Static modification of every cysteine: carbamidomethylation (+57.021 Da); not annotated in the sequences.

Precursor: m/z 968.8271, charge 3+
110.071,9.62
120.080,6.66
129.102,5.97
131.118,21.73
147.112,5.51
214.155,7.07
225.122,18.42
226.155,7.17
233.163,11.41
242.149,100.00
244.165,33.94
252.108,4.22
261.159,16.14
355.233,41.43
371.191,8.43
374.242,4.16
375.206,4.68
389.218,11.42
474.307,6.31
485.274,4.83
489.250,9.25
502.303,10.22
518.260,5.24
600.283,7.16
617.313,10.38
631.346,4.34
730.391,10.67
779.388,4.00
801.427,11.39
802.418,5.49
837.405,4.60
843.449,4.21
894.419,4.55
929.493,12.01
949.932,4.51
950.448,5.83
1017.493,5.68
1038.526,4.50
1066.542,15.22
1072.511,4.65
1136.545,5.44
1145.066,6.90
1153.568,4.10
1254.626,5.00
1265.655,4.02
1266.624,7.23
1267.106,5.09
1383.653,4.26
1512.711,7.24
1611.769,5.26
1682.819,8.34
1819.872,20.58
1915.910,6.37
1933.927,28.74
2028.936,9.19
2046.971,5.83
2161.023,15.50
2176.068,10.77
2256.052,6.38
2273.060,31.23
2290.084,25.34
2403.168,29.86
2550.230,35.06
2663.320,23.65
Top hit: LQLFIQEVNHAVEETSHQALQNMPK
Match probability: 0.99
Modified residues: none; Calculated mass: 2903.4600 Da; Precursor error: -0.2 ppm; Matched intensity: 84%; Cleavages seen: 21 of 24
Peak labels:
110.071,9.62 imm. H
120.080,6.66 imm. F
129.102,5.97 y(1)-H2O
131.118,21.73 unassigned
147.112,5.51 y(1)
214.155,7.07 a(2)
225.122,18.42 b(2)-NH3
226.155,7.17 y(2)-H2O
233.163,11.41 internal LF-CO
242.149,100.00 b(2)
244.165,33.94 y(2)
252.108,4.22 internal NH
261.159,16.14 internal LF
355.233,41.43 b(3)
371.191,8.43 internal IQE
374.242,4.16 internal LFI
375.206,4.68 y(3)
389.218,11.42 internal QLF
474.307,6.31 a(4)
485.274,4.83 b(4)-NH3
489.250,9.25 y(4)
502.303,10.22 b(4)
518.260,5.24 internal FIQE
600.283,7.16 y(5)-NH3
617.313,10.38 y(5)
631.346,4.34 unassigned
730.391,10.67 y(6)
779.388,4.00 unassigned
801.427,11.39 y(7)
802.418,5.49 unassigned
837.405,4.60 unassigned
843.449,4.21 unassigned
894.419,4.55 unassigned
929.493,12.01 y(8)
949.932,4.51 unassigned
950.448,5.83 unassigned
1017.493,5.68 unassigned
1038.526,4.50 unassigned
1066.542,15.22 y(9)
1072.511,4.65 y(19)-H2O 2+
1136.545,5.44 y(10)-NH3
1145.066,6.90 unassigned
1153.568,4.10 y(10)
1254.626,5.00 y(11)
1265.655,4.02 unassigned
1266.624,7.23 y(22)-H2O 2+
1267.106,5.09 y(22)-NH3 2+
1383.653,4.26 y(12)
1512.711,7.24 y(13)
1611.769,5.26 y(14)
1682.819,8.34 y(15)
1819.872,20.58 y(16)
1915.910,6.37 y(17)-H2O
1933.927,28.74 y(17)
2028.936,9.19 unassigned
2046.971,5.83 unassigned
2161.023,15.50 unassigned
2176.068,10.77 unassigned
2256.052,6.38 unassigned
2273.060,31.23 y(20)-NH3
2290.084,25.34 y(20)
2403.168,29.86 y(21)
2550.230,35.06 y(22)
2663.320,23.65 y(23)

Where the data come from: The digest was prepared with trypsin. The mass spectrometer was Orbitrap Fusion Lumos.